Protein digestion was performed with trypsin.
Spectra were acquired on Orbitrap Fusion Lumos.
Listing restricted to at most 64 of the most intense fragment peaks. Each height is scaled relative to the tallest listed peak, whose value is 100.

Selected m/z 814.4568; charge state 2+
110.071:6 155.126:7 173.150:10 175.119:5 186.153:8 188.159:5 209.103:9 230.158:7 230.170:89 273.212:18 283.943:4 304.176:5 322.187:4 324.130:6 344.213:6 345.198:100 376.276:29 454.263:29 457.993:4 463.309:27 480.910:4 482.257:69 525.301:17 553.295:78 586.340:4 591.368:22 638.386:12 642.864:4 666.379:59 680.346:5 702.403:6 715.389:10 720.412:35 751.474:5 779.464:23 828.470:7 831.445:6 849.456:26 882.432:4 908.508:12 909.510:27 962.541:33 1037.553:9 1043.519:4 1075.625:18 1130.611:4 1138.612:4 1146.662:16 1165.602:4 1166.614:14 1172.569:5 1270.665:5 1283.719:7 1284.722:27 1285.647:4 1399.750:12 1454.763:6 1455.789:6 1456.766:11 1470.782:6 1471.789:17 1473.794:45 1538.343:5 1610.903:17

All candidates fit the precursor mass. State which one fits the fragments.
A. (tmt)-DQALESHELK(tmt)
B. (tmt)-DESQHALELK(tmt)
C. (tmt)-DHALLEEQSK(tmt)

Choose C, (tmt)-DHALLEEQSK(tmt). The counts of b and y ions that match are 3 for A, 3 for B and 17 for C.

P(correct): 99%
Assignments: 376.276: y1, 463.309: y2, 591.368: y3, 720.412: y4, 849.456: y5, 962.541: y6, 1075.625: y7, 1146.662: y8, 1283.719: y9, 345.198: b1, 482.257: b2, 553.295: b3, 666.379: b4, 779.464: b5, 908.508: b6, 1037.553: b7, 1165.602: b8, 702.403: y4-H2O, 831.445: y5-H2O, 454.263: a2, 525.301: a3, 638.386: a4, 751.474: a5, 209.103: internal HA, 322.187: internal HAL, 110.071: immonium H, 230.170: cleaved tag